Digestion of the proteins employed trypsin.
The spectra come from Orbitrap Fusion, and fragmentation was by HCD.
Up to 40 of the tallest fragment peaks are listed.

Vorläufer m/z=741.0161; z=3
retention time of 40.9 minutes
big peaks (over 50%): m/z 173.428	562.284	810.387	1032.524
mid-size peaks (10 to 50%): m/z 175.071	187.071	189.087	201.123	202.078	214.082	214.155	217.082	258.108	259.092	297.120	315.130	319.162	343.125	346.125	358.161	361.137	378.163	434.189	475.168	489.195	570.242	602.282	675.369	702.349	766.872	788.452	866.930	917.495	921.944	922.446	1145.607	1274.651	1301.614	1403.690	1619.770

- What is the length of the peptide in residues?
  It has 20 residues.

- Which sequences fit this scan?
  #1 SSGEQISEEEIDELLKDGDK, 99%

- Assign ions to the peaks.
  y14++	810.387
y9	1032.524
y5	562.284
y10	1145.607
y4	434.189
y6	675.369
GEQ internal	315.130
y15++	866.930
b3-H2O	214.082
y3	319.162
y11	1274.651
y12	1403.690
SEEE internal	475.168
SE internal	217.082
y14	1619.770
y8	917.495
y7	788.452
y16-NH3++	922.446
GE internal	187.071
SEE internal	346.125
EE internal	259.092
SE-CO internal	189.087
y12++	702.349
b2	175.071
y13++	766.872
b5	489.195
EQ internal	258.108
EID internal	358.161
b4	361.137
b6	602.282
GEQ-H2O internal	297.120
b4-H2O	343.125
IS internal	201.123

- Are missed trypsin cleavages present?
  1: after K16.

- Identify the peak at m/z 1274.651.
  The m/z 1274.651 peak is y11, meaning the last 11 residues (EIDELLKDGDK), charge 1+.